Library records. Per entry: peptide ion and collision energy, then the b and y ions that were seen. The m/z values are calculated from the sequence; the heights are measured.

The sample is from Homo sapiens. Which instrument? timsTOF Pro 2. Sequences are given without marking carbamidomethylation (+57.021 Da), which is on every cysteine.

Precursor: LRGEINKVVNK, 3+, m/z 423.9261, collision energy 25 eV
230.150 67 y4^2+
261.156 42 y2
351.219 25 y6^2+
360.224 58 y3
406.243 25 b7^2+
455.777 100 b8^2+
456.257 83 b4
459.293 62 y4
562.333 86 b10^2+
569.341 57 b5
587.388 48 y5
683.383 43 b6
701.430 14 y6
811.478 31 b7

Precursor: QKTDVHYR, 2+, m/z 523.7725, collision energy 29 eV
338.182 46 y2
475.241 52 y3
574.310 98 y4
689.337 100 y5
790.384 20 y6

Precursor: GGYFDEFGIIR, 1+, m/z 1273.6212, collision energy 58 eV
605.377 34 y5
669.251 51 b6
734.420 100 y6
849.446 46 y7
873.341 14 b8
986.425 57 b9

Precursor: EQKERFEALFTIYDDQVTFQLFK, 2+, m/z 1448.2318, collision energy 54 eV
682.392 100 y5
783.440 17 y6
1018.495 34 b8
1492.779 74 b12
1516.768 71 y12

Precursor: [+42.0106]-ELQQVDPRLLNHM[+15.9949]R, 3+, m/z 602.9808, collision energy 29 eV
413.203 37 b3
478.266 39 y7^2+
526.793 100 y8^2+
617.843 25 b10^2+
743.394 66 b12^2+
955.525 30 y7
1052.578 41 y8

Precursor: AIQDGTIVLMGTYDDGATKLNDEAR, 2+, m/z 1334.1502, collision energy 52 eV
375.199 100 y3
586.283 14 b6
946.495 49 y8
1074.554 30 y10
1467.671 18 y13
1625.740 34 y15

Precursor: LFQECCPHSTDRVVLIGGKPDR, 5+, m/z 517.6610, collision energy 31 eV
290.146 22 y2
371.714 54 y7^2+
387.199 100 y3
389.218 15 b3
428.256 38 y8^2+
477.790 30 y9^2+
515.294 13 y4
527.324 39 y10^2+
572.315 59 y5
580.237 26 b9^2+
605.375 98 y11^2+
629.337 75 y6
678.292 5 b5
713.412 30 y13^2+
742.421 39 y7
756.928 68 y14^2+
825.458 55 y15^2+
855.505 22 y8
873.984 40 y16^2+
953.999 21 y17^2+
954.573 27 y9
1053.641 18 y10

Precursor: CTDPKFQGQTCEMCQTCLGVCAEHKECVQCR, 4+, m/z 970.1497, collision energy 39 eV
377.113 100 b3
558.755 87 y8^2+
726.798 79 b12^2+
877.387 37 b7
953.413 67 y15^2+
1067.966 48 y17^2+
1147.981 15 y18^2+
1213.502 34 y19^2+
1278.023 16 y20^2+
1323.546 18 b11

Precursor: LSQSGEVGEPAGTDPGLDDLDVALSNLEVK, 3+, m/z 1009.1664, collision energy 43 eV
375.224 8 y3
486.790 9 y9^2+
488.308 47 y4
602.278 57 b6
602.351 16 y5
689.383 71 y6
701.346 78 b7
758.368 16 b8
802.467 71 y7
849.451 38 y16^2+
873.504 49 y8
887.411 42 b9
906.965 26 y17^2+
957.489 70 y18^2+
972.572 8 y9
1055.500 30 b11
1070.044 100 y21^2+
1087.599 23 y10
1163.076 23 y23^2+
1200.683 8 y11
1213.570 15 b13
1328.596 28 b14
1430.737 53 y13
1543.821 42 y14
1595.755 25 b17
1600.843 8 y15
1697.896 27 y16

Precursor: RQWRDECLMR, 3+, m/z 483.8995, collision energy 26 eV
285.167 9 b2
306.159 9 y2
314.177 57 b4^2+
354.662 50 y5^2+
371.691 52 b5^2+
419.243 50 y3
436.212 13 b6^2+
471.246 78 b3
490.226 100 y7^2+
516.227 11 b7^2+
572.769 39 b8^2+
579.274 33 y4
583.266 42 y8^2+
647.295 87 y9^2+
708.317 47 y5
742.374 21 b5
823.344 22 y6
871.417 11 b6
1144.532 41 b8

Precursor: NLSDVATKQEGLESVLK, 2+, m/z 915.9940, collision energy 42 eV
228.134 100 b2
260.197 56 y2
359.265 27 y3
430.193 11 b4
446.297 65 y4
529.262 37 b5
575.340 57 y5
600.299 12 b6
701.346 43 b7
745.445 45 y7
829.441 26 b8
1002.547 44 y9
1086.543 13 b10
1130.642 41 y10
1231.689 28 y11
1302.726 32 y12
1385.691 62 b13
1603.854 28 y15
1684.875 11 b16